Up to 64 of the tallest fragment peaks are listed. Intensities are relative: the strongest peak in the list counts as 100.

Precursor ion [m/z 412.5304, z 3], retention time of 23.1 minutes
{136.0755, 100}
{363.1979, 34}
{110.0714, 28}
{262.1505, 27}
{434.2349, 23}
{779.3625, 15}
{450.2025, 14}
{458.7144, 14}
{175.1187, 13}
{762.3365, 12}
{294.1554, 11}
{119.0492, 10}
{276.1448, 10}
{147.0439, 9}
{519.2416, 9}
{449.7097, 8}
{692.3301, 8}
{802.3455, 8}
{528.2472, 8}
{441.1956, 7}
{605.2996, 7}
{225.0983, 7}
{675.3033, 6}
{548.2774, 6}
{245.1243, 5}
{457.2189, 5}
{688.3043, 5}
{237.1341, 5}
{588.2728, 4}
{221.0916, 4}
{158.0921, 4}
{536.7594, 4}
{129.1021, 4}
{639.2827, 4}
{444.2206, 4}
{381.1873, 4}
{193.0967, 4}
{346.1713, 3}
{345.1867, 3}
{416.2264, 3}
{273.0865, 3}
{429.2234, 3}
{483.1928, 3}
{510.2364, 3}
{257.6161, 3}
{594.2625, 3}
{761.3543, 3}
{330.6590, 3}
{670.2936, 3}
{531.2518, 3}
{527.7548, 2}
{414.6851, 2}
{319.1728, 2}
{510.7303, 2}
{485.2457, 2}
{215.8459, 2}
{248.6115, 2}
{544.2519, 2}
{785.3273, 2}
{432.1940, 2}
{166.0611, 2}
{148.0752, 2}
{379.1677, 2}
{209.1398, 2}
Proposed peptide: YGVHSSGNATSR
How sure: 99%
Modifications: none; Molecular formula: C50H78N18O19; Mass error: +0.2 ppm; Share of listed intensity explained: 82%; Bonds covered: 11 of 11; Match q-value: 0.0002; Neutral mass: 1234.569 Da; Order not fixed by the main ion series: none
Interpreted peaks: [(175.12, "y1 +R"), (262.15, "y2 +S"), (363.20, "y3 +T"), (434.23, "y4 +A"), (548.28, "y5 +N"), (605.30, "y6 +G"), (692.33, "y7 +S"), (779.36, "y8 +S"), (458.71, "y9^2 +H"), (536.76, "y11^2 +GV"), (221.09, "b2 +YG"), (457.22, "b4 +VH"), (544.25, "b5 +S"), (688.30, "b7 +SG"), (802.35, "b8 +N"), (158.09, "y1-17"), (245.12, "y2-17"), (345.19, "y3-18"), (346.17, "y3-17"), (416.23, "y4-18"), (531.25, "y5-17"), (588.27, "y6-17"), (675.30, "y7-17"), (761.35, "y8-18"), (762.34, "y8-17"), (449.71, "y9-18^2"), (450.20, "y9-17^2"), (527.75, "y11-18^2"), (528.25, "y11-17^2"), (670.29, "b7-18"), (785.33, "b8-17"), (193.10, "a2"), (429.22, "a4"), (209.14, "internal VH-28"), (225.10, "internal HS"), (237.13, "internal VH"), (294.16, "internal GVH"), (381.19, "internal GVHS"), (110.07, "Imm-H"), (136.08, "Imm-Y")]

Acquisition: Proteolytic enzyme: trypsin. MS instrument: Q Exactive HF.